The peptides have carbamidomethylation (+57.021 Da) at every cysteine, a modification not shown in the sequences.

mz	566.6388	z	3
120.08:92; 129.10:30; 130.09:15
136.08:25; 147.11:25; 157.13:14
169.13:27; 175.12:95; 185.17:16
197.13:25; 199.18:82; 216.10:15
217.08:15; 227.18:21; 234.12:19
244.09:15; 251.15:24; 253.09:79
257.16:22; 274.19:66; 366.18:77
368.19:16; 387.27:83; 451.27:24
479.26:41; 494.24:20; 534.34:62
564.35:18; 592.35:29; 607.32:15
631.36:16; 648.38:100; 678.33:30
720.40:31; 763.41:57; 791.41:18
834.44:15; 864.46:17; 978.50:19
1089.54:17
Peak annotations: 175.12: y1 +R, 274.19: y2 +V, 387.27: y3 +L, 534.34: y4 +F, 648.38: y5 +N, 763.41: y6 +D, 864.46: y7 +T, 978.50: y8 +N, 227.18: b2 +LL, 479.26: b4 +DH, 592.35: b5 +L, 720.40: b6 +Q, 834.44: b7 +N, 257.16: y2-17, 631.36: y5-17, 1089.54: y9-17, 199.18: a2, 451.27: a4, 564.35: a5, 216.10: internal NT, 251.15: internal HL, 253.09: internal DH, 366.18: internal LDH, 494.24: internal DHLQ, 120.08: imm. F
Suggested sequence: LLDHLQNTDNFLVR 99%
PTMs: none; Chemical formula: C75H120N22O23; Theoretical neutral mass: 1696.8897 Da; Precursor mass error: +2.9 ppm; Cleavages seen: 11 of 13; Source protein: ATP-dependent RNA helicase (B0511.6, O61815); Protein's organism: Caenorhabditis elegans; Precursor neutral mass: 1696.895 Da; Order not fixed by the main ion series: D3-H4

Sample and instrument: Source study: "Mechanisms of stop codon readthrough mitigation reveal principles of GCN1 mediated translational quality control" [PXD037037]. Organisms in this study: Caenorhabditis elegans and Homo sapiens. The digesting enzyme was trypsin. Mass spectrometer Q Exactive HF, fragmentation HCD.